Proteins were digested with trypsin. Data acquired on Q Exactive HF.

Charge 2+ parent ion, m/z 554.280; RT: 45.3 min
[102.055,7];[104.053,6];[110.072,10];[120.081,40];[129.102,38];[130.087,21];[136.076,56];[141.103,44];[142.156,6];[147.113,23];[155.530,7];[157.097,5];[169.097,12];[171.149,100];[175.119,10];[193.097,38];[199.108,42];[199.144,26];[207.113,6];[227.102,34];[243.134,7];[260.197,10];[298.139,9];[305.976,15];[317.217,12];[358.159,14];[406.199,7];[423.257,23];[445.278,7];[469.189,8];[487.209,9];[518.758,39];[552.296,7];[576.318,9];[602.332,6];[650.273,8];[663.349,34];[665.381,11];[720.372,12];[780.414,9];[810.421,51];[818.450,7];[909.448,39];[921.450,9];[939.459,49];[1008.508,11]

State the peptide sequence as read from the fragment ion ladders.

In neutral form, the 2+ precursor at m/z 554.280 has a mass of 1106.545 Da.

y series, C-terminal residue first, counted from water plus a proton (19.018):
y1 147.113: +128.095 = K
y2 260.197: +113.084 = L/I
y3 317.217: +57.020 = G
y4 445.278: +128.061 = Q
y5 576.318: +131.040 = M
y6 663.349: +87.031 = S
y7 810.421: +147.072 = F
y8 939.459: +129.038 = E
Remainder from the last y ion to MH+: 168.09 = a gap that fits A + P (order open)

We read the b series from the N-terminus, starting from a proton (1.007):
b2 169.097: +168.090 = a gap that fits A + P (order open)
b3 298.139: +129.042 = E

Combined: [168.090 Da]EFSMQGLK. These steps give only the mass of each gap. I and L are not distinguished.

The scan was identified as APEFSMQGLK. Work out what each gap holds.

AP accounts for the 168.090 gap (calc. 168.090).
Its calculated mass is 1106.543 Da, and the precursor gives 1106.545.

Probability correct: 99%
Ions assigned: 810.421: y7, 939.459: y8, 141.103: a2, 120.081: imm(F), 518.758: y9++, 129.102: y1-H2O, 663.349: y6, 147.113: y1, 130.087: y1-NH3, 169.097: b2, 317.217: y3, 260.197: y2, 576.318: y5, 921.450: y8-H2O, 298.139: b3, 102.055: imm(E), 445.278: y4, 104.053: imm(M)